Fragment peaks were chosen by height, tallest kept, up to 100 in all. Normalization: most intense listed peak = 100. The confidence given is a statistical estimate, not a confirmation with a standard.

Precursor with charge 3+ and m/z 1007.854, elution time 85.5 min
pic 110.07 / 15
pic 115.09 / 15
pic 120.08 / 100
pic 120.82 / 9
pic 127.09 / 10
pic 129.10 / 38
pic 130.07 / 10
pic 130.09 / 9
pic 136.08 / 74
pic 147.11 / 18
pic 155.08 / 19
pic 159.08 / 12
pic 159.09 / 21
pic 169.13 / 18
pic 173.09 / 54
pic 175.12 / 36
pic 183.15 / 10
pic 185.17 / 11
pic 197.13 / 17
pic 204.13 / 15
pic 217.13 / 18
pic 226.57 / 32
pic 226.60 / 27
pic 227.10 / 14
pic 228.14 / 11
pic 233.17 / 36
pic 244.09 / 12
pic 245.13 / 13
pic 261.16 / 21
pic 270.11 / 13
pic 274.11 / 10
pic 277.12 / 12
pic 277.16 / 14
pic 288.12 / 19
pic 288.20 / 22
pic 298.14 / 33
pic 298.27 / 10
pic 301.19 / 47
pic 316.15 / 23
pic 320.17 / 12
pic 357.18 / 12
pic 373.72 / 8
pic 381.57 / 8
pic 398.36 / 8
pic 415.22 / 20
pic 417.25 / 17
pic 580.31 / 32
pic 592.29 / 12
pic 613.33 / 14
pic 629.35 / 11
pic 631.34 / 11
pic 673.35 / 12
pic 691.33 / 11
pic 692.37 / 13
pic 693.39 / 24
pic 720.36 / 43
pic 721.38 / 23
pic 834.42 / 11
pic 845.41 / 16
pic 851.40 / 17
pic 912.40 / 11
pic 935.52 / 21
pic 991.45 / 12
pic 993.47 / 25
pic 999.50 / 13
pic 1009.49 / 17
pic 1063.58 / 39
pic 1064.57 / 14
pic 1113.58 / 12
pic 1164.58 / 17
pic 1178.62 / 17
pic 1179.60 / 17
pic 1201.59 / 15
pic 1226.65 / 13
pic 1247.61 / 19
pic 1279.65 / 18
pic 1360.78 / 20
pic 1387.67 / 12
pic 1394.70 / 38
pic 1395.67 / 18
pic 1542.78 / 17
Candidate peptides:
1. DSLVQSGAKPELIAAFDTN[Deamidated]GAELLYEIR 0.90
Mods: deamidation on N19; Monoisotopic mass: 3020.5342 Da; Bonds covered: 13 of 27; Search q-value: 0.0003; Observed mass: 3020.540 Da; Order not fixed by the main ion series: D1-L3, Q5-L12, I13-F16, G20-A21, E22-L23
Interpreted peaks:
120.08,immonium F
136.08,immonium Y
175.12,y1
244.09,int. N[Deamidated]GA
274.11,int. TN[Deamidated]G
288.20,y2
298.14,b3-H2O
316.15,b3
415.22,b4
417.25,y3
580.31,y4
613.33,b12++
631.34,y11-H2O++
693.39,y5
935.52,y7
999.50,b20-H2O++
1063.58,y9
1178.62,y10
1279.65,y11
1394.70,y12

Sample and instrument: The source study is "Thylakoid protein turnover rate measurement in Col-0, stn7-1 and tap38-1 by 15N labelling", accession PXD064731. Source species: Arabidopsis thaliana. Recorded for this sample: strain: Col-0; genotype: wild type; treatment: 15N metabolic labelling. Protein digestion was performed with trypsin. Data were collected with HCD fragmentation on Orbitrap Exploris 240.